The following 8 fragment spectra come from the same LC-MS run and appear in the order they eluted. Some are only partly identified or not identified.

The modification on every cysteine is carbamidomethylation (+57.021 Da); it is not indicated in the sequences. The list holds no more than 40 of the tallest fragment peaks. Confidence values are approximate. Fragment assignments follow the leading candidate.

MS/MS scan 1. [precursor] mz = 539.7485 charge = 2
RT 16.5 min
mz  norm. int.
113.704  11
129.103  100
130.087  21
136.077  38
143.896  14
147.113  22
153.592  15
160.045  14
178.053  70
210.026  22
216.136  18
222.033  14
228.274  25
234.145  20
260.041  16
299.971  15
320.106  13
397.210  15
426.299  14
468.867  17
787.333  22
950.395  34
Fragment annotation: y1 = 147.11 | y2 = 234.15 | y3 = 397.21 | y6 = 787.33 | y7 = 950.40 | y1-H2O = 129.10 | y1-NH3 = 130.09 | y2-H2O = 216.14 | Imm-Y = 136.08
Best hit: KYCETYSK (95%)

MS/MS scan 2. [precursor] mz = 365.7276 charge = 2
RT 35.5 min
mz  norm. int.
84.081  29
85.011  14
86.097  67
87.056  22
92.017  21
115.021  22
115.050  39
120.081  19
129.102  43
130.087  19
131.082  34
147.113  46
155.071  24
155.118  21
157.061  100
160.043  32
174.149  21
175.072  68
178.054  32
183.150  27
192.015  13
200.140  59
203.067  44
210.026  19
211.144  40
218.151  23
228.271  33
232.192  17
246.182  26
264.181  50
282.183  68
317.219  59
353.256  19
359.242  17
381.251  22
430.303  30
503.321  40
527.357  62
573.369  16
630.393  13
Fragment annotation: y1 = 147.11 | y2 = 218.15 | y3 = 317.22 | y5 = 503.32 | y1-H2O = 129.10 | y1-NH3 = 130.09 | a1 = 87.06 | a2 = 200.14 | Imm-K-NH3 = 84.08 | Imm-L/I = 86.10
Best hit: NISVVAK (80%)

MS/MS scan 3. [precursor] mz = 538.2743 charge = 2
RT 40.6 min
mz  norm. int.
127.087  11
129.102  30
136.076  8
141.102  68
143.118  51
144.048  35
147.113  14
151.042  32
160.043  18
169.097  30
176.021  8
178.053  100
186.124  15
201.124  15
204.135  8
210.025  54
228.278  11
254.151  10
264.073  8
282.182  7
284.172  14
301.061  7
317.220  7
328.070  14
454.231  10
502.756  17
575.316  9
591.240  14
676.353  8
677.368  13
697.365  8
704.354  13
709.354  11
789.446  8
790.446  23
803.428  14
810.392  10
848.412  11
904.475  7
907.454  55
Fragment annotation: y1 = 147.11 | y2 = 204.14 | y3 = 317.22 | y6 = 709.35 | y8 = 907.45 | y8++ = 454.23 | y9++ = 502.76 | b2 = 169.10 | y1-H2O = 129.10 | y2-H2O = 186.12 | a2 = 141.10 | PTYND internal = 591.24 | Imm-Y = 136.08
Best hit: APPTYNDLGK (98%)

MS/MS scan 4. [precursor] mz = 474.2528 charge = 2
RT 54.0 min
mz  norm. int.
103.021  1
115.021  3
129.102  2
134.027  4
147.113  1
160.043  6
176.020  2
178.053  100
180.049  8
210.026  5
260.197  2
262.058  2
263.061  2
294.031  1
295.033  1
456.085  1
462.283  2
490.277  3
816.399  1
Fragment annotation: -
Best hit: no confident match

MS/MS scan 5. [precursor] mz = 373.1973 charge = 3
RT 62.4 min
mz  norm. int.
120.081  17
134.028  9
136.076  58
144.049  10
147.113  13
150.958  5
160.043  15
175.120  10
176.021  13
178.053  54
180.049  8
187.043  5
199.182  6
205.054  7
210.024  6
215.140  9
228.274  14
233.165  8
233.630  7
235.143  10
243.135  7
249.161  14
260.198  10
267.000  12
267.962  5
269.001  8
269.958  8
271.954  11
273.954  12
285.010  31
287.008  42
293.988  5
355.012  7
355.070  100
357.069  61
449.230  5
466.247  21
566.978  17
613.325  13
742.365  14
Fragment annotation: -
Best hit: no confident match

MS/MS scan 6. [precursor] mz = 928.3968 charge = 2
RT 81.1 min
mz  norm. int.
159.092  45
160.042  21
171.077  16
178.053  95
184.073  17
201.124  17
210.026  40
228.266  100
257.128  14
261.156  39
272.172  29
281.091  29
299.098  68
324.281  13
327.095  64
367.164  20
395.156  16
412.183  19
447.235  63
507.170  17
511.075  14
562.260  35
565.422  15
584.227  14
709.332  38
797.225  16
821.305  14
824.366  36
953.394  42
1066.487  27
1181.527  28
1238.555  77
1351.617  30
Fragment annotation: -
Best hit: no reliable match

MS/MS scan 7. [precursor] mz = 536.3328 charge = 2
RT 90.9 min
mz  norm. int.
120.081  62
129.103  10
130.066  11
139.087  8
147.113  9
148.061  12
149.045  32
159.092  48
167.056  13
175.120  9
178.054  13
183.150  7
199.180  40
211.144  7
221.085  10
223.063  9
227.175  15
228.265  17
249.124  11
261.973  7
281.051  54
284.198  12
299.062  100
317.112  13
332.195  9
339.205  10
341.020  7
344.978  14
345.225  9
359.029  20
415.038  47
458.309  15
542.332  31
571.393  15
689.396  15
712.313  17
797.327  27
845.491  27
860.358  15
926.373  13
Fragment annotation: y1 = 147.11 | y3 = 332.20 | y5 = 542.33 | y6 = 689.40 | y8 = 845.49 | b2 = 227.18 | b3 = 284.20 | y1-H2O = 129.10 | a2 = 199.18 | PLQ internal = 339.21 | Imm-F = 120.08
Best hit: ILGVFPLQGK (90%)

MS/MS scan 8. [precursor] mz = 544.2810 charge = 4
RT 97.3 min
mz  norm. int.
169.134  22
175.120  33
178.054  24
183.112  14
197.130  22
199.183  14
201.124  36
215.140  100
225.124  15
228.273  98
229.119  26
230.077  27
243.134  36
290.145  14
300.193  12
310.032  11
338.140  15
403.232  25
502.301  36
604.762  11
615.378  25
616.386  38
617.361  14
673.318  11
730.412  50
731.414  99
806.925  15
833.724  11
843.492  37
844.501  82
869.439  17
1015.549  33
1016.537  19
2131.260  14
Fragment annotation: -
Best hit: no reliable match

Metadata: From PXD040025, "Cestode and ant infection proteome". This sample is of Temnothorax nylanderi origin. Enzymatic digestion was performed using trypsin. Acquisition: HCD on Q Exactive HF.